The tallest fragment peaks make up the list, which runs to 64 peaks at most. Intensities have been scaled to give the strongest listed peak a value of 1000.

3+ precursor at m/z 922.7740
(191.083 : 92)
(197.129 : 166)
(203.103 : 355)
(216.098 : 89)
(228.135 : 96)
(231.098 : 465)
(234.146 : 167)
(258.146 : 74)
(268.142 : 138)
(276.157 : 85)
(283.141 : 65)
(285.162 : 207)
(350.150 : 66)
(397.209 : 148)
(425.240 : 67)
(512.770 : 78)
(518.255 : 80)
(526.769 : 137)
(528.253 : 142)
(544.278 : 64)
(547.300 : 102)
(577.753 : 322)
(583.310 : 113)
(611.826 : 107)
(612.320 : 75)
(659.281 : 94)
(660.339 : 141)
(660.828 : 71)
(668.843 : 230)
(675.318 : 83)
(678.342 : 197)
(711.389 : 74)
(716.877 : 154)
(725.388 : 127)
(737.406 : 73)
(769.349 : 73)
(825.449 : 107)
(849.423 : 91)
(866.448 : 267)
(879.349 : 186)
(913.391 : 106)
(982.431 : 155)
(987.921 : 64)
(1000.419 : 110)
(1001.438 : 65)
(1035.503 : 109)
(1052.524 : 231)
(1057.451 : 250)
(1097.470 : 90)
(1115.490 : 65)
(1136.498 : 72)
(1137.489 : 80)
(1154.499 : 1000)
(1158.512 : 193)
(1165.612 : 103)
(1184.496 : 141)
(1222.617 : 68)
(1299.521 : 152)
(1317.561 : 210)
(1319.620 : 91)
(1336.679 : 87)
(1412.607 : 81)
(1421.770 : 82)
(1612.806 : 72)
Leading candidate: QRPGQGLEWIGDIYPGSGSTNYNEK
Confidence: fairly confident
Formula: C121H180N34O41 | Calculated mass: 2765.3045 Da | Error: -1.6 ppm | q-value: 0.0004 | Measured neutral mass: 2765.300 Da
Fragment assignments: 258.146 y2-H2O; 268.142 b2-NH3; 276.157 y2; 283.141 int(PGQ); 285.162 b2; 518.255 b9-NH3^2; 526.769 b9^2; 583.310 b10^2; 611.826 b11^2; 660.339 b12-H2O^2; 660.828 b12-NH3^2; 716.877 b13-H2O^2; 737.406 b7; 849.423 b8-NH3; 866.448 b8; 982.431 y9-NH3; 1035.503 b9-NH3; 1052.524 b9; 1136.498 y11-NH3; 1165.612 b10; 1222.617 b11; 1319.620 y24^2; 1412.607 y13-NH3

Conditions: Proteolysis: trypsin. Tandem mass spectra were obtained on Q Exactive HF by means of HCD fragmentation.